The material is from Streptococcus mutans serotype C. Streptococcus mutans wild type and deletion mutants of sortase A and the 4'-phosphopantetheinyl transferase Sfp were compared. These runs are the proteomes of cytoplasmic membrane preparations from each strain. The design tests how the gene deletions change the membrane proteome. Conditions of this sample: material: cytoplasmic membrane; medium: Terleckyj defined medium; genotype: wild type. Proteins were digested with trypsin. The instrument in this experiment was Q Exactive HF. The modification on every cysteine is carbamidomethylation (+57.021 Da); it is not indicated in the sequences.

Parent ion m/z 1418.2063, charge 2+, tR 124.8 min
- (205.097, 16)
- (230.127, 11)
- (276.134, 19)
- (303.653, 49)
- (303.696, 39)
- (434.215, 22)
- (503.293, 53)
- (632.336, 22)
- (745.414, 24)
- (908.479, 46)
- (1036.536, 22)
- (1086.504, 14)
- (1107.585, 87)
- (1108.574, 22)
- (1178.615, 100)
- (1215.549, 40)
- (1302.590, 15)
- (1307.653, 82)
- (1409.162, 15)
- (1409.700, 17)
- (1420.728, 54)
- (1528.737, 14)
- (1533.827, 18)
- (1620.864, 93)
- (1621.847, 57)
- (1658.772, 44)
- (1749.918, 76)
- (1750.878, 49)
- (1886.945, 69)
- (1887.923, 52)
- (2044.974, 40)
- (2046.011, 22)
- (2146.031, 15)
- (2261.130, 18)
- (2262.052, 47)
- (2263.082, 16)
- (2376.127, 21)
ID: GFAWLDTGTHESLLEAAQYIETVQR (0.99)
Modified residues: none
Formula: C127H191N33O41
Mass error: +3.7 ppm
Bond coverage: 16 of 24
Protein: Glucose-1-phosphate thymidylyltransferase (rmlA, P95778)
Position in protein: 218-242
Taxon: Streptococcus mutans
Order not fixed by the main ion series: G1-F2, W4-L5, D6-T9, T22-R25
Peak annotations: 503.293 [y4], 632.336 [y5], 745.414 [y6], 908.479 [y7], 1036.536 [y8], 1107.585 [y9], 1178.615 [y10], 1307.653 [y11], 1420.728 [y12], 1533.827 [y13], 1620.864 [y14], 1749.918 [y15], 1886.945 [y16], 2261.130 [y20], 205.097 [b2], 276.134 [b3], 1086.504 [b10], 1215.549 [b11], 1302.590 [b12], 1528.737 [b14], 1409.700 [parent-17^2+]